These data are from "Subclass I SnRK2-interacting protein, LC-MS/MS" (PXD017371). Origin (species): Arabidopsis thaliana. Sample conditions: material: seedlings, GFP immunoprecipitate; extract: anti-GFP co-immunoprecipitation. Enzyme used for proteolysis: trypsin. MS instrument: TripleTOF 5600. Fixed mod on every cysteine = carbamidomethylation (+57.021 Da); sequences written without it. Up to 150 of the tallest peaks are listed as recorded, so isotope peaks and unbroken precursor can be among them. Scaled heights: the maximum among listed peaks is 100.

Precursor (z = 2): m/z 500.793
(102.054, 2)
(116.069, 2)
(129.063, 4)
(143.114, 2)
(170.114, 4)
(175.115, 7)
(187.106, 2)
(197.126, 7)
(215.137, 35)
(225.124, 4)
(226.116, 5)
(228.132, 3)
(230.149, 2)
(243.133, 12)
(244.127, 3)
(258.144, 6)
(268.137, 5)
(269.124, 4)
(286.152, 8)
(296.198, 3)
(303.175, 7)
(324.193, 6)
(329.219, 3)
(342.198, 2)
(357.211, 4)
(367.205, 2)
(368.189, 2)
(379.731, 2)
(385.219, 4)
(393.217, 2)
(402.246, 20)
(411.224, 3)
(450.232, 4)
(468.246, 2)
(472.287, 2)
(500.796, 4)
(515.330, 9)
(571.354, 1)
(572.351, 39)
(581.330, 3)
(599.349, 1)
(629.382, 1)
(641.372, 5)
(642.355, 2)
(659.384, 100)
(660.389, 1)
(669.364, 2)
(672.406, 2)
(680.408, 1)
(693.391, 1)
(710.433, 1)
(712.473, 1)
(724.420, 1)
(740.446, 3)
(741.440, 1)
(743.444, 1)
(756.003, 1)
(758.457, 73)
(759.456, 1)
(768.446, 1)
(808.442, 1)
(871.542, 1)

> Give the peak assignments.
303.18 (y2) | 402.25 (y3) | 515.33 (y4) | 572.35 (y5) | 659.38 (y6) | 758.46 (y7) | 379.73 (y7 2+) | 871.54 (y8) | 243.13 (b2) | 342.20 (b3) | 599.35 (b6) | 286.15 (y2-NH3) | 385.22 (y3-NH3) | 641.37 (y6-H2O) | 642.36 (y6-NH3) | 740.45 (y7-H2O) | 741.44 (y7-NH3) | 225.12 (b2-H2O) | 324.19 (b3-H2O) | 411.22 (b4-H2O) | 468.25 (b5-H2O) | 581.33 (b6-H2O) | 680.41 (b7-H2O) | 808.44 (b8-H2O) | 102.05 (a1) | 215.14 (a2) | 500.80 (precursor 2+) | 187.11 (int VS) | 228.13 (int VQ) | 244.13 (int VSG) | 258.14 (int SGI) | 357.21 (int IVSG) | 660.39 (y6 13C) | 759.46 (y7 13C)

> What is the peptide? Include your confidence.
{"EIVSGIVQR": 0.99}

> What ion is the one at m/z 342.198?
At m/z 342.198 the ion is b3, which denotes the first 3 residues (EIV), charge 1+.